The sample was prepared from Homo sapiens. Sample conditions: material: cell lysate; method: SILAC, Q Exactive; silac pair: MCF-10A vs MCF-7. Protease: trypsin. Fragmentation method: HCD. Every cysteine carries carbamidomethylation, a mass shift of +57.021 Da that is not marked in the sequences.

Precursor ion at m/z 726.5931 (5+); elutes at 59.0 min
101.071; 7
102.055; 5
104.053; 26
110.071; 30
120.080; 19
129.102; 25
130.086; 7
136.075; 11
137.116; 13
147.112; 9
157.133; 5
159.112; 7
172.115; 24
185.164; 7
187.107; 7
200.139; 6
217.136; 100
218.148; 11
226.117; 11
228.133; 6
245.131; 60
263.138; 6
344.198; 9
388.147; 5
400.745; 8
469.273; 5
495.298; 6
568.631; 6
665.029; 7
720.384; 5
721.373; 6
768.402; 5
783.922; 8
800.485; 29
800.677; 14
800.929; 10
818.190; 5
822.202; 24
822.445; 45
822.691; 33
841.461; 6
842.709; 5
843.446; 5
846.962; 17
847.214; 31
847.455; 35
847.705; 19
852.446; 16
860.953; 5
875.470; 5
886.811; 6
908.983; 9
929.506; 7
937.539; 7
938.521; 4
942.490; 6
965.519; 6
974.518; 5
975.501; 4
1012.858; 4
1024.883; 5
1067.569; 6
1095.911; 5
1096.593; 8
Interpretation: MLVSGAGDIKLTKDGNVLLHEMQIQHPTASLIAK
ID confidence: 0.90
Close rivals: none close
Modifications: none; Chemical formula: C159H270N44O48S2; Monoisotopic mass: 3627.9481 Da; Mass error: -5.2 ppm; Source protein: T-complex protein 1 subunit zeta (CCT6A, P40227); Organism: Homo sapiens
Annotated peaks: 147.112 y1, 218.148 y2, 800.485 y8, 400.745 y8(2+), 937.539 y9, 469.273 y9(2+), 783.922 y14(2+), 852.446 y15(2+), 568.631 y15(3+), 908.983 y16(2+), 965.519 y17(2+), 1095.911 y31(3+), 245.131 b2, 344.198 b3, 1096.593 b21(2+), 129.102 y1-18, 130.086 y1-17, 200.139 y2-18, 843.446 y15-18(2+), 217.136 a2, 159.112 int. VS-28, 187.107 int. VS, 101.071 imm. Q, 102.055 imm. E, 104.053 imm. M, 110.071 imm. H